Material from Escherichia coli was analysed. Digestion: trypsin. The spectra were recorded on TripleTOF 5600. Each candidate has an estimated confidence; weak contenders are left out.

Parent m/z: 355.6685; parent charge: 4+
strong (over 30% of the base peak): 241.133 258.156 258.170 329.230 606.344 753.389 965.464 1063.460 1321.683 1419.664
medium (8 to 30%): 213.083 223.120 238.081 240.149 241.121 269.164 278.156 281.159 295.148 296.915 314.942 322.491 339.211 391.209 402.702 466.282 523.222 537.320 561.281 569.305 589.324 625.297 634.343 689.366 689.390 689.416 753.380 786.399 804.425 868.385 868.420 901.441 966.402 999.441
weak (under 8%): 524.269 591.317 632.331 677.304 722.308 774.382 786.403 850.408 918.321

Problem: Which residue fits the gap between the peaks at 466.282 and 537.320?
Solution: Measured gap 71.038 versus residue mass 71.037: a match to alanine (A).

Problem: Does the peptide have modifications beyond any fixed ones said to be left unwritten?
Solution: Yes, modified as follows: oxidation on M6 and phosphorylation on S7.

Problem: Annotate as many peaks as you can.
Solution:
240.149: b(2)-H2O+
241.133: b(2)-NH3+
258.156: b(2)+
269.164: y(4)++
329.230: a(3)+
466.282: y(3)+
523.222: y(8)-H2O++
537.320: y(4)+
569.305: b(5)+
606.344: y(5)-H3PO4+
753.380: y(6)-H3PO4+
965.464: y(8)-H3PO4+
999.441: y(8)-CH4SO+
1419.664: p+

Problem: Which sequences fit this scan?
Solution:
1. TRVPDM[+15.9949]S[+79.9663]AYRK (confident, 99%)